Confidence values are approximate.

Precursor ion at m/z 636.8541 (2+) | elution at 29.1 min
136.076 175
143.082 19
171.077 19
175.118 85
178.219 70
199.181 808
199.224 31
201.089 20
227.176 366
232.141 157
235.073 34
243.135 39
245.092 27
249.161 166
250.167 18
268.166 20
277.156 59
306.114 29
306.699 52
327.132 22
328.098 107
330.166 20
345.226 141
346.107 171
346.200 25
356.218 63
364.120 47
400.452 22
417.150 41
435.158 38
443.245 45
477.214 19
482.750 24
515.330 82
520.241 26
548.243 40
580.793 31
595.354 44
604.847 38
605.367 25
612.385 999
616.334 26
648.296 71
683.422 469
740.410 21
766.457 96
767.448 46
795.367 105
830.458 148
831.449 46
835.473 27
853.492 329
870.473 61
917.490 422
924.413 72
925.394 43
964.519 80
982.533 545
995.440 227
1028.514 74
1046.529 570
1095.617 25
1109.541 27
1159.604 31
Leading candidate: LIESM[Oxidation]APGIIGR [0.99]
Precursor error: +2.3 ppm
Intensity explained: 75%
Bond coverage: 10 of 11
Neutral mass: 1271.694 Da
Annotated peaks: 175.12: y_1+, 199.18: a_2+, 227.18: b_2+, 232.14: y_2+, 243.14: int. IE, 268.17: int. PGI, 306.11: int. SM[Oxidation]A, 306.70: y_6++, 330.17: int. IES, 345.23: y_3+, 346.11: int. ESM[Oxidation]-H2O, 356.22: b_3+, 364.12: int. ESM[Oxidation], 435.16: int. ESM[Oxidation]A, 515.33: y_5+, 595.35: y_6-NH3+, 612.39: y_6+, 683.42: y_7+, 766.46: y_8-CH4SO+, 830.46: y_8+, 853.49: y_9-CH4SO+, 917.49: y_9+, 982.53: y_10-CH4SO+, 1028.51: y_10-H2O+, 1046.53: y_10+, 1095.62: y_11-CH4SO+, 1159.60: y_11+
Likely also present: YLAEFSAEADR [z=2] - 277.16: b_2+, 648.30: y_6+, 795.37: y_7+, 924.41: y_8+, 995.44: y_9+

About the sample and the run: The specimen is from Pyropia haitanensis. Experimental condition: material: thalli; treatment: hydrated (control). Proteins were cut into peptides with trypsin. Acquisition: HCD on Orbitrap Fusion Lumos.